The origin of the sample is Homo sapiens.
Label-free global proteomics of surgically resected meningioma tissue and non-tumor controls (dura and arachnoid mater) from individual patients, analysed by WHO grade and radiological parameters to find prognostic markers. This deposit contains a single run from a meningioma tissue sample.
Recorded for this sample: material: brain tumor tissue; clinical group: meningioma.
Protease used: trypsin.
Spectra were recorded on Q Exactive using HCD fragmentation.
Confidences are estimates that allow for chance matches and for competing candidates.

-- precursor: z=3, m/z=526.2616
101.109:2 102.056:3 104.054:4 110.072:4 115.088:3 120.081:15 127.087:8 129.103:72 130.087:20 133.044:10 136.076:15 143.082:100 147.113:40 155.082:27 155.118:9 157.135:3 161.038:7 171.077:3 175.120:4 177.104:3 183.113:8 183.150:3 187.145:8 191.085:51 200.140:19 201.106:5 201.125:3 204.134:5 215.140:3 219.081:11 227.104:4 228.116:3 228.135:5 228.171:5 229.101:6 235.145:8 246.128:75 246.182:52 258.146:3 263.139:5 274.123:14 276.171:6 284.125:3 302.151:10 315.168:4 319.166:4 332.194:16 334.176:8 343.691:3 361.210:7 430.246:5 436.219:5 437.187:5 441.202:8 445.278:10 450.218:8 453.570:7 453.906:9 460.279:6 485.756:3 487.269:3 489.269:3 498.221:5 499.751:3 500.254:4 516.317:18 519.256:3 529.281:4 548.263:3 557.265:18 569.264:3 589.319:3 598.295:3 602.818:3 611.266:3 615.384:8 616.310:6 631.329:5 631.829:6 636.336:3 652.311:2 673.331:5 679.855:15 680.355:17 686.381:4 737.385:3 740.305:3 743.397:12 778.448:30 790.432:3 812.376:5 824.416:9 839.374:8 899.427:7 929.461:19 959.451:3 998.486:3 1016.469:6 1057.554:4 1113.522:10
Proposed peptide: SMPGFKGEGPEVDVK
Chance of being right: 0.99
Modifications: none; Explained intensity: 42%; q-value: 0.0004; Organism: Homo sapiens; Measured neutral mass: 1575.763 Da; Termini: one end was not made by the enzyme; Stretches of unproven order: S1-M2, G7-E8
Explained peaks: 147.113 [y1+], 246.182 [y2+], 361.210 [y3+], 460.279 [y4+], 589.319 [y5+], 686.381 [y6+], 343.691 [y6++], 743.397 [y7+], 929.461 [y9+], 1057.554 [y10+], 529.281 [y10++], 602.818 [y11++], 631.329 [y12++], 679.855 [y13++], 453.570 [y13+++], 219.081 [b2+], 129.103 [y1-H2O+], 130.087 [y1-NH3+], 228.171 [y2-H2O+], 191.085 [a2+], 284.125 [EGP internal], 302.151 [PGF internal], 315.168 [KGE internal], 430.246 [PGFK internal], 441.202 [PEVD internal], 487.269 [PGFKG internal], 616.310 [PGFKGE internal], 101.109 [imm K], 102.056 [imm E], 104.054 [imm M], 120.081 [imm F], 453.906 [y13+++ isotope], 631.829 [y12++ isotope], 680.355 [y13++ isotope]